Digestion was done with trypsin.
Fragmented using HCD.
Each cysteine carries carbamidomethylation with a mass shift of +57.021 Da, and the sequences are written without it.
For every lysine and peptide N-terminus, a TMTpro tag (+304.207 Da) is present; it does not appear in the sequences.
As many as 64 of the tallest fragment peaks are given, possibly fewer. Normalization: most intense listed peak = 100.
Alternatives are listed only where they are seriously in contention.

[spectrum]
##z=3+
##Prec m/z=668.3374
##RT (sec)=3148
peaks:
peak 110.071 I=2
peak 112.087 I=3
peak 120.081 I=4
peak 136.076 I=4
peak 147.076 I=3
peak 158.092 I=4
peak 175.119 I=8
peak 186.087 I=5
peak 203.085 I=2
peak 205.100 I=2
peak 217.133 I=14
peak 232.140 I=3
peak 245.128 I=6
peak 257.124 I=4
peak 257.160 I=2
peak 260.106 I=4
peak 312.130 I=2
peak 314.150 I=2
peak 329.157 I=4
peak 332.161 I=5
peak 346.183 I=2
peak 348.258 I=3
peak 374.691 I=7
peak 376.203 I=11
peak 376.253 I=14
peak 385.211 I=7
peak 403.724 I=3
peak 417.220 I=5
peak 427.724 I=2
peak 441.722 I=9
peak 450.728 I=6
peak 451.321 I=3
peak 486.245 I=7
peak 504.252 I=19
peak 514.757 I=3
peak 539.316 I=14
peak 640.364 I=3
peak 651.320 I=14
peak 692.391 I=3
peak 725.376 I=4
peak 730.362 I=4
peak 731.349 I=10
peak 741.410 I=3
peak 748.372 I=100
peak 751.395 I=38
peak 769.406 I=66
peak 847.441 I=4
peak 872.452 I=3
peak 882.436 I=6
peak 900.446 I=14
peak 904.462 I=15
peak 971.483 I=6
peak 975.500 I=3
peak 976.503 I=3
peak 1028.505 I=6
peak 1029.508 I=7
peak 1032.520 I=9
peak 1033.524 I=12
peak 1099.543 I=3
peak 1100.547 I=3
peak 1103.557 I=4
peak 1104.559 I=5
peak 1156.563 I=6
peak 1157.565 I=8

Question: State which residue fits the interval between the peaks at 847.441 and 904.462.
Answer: It works out to 57.021, which fits glycine (G) (residue mass 57.021).

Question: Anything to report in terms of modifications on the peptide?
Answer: None.

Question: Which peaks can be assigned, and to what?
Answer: imm. R-NH3 at 112.087; imm. F at 120.081; imm. Y at 136.076; y1-NH3 at 158.092; y1 at 175.119; internal AN at 186.087; internal MA at 203.085; internal PF-CO at 217.133; y2 at 232.140; internal PF at 245.128; internal AGAG at 257.124; internal MAG at 260.106; internal PFS-H2O at 314.150; y3-NH3 at 329.157; internal PFS at 332.161; y3 at 346.183; a1 at 348.258; y7^2 at 374.691; b1 at 376.253; y4 at 417.220; y5-H2O at 486.245; y5 at 504.252; b2 at 539.316; a3 at 640.364; y6 at 651.320; y7-H2O at 730.362; y7-NH3 at 731.349; a4 at 741.410; y7 at 748.372; b4-H2O at 751.395; b4 at 769.406; y8 at 847.441; a5 at 872.452; b5-H2O at 882.436; b5 at 900.446; y9 at 904.462; b6 at 971.483; y10 at 975.500; y10 M+1 at 976.503; b7 at 1028.505; b7 M+1 at 1029.508; y11 at 1032.520; y11 M+1 at 1033.524; b8 at 1099.543; b8 M+1 at 1100.547; y12 at 1103.557; y12 M+1 at 1104.559; b9 at 1156.563; b9 M+1 at 1157.565

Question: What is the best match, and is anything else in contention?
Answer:
1. AYETMAGAGVPFSANGR, 99%

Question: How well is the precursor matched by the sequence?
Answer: Against the calculated m/z of 668.3374, the error is 0.0 ppm.

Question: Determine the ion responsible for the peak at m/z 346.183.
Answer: m/z 346.183, ion y3, the last 3 residues (NGR), charge 1+.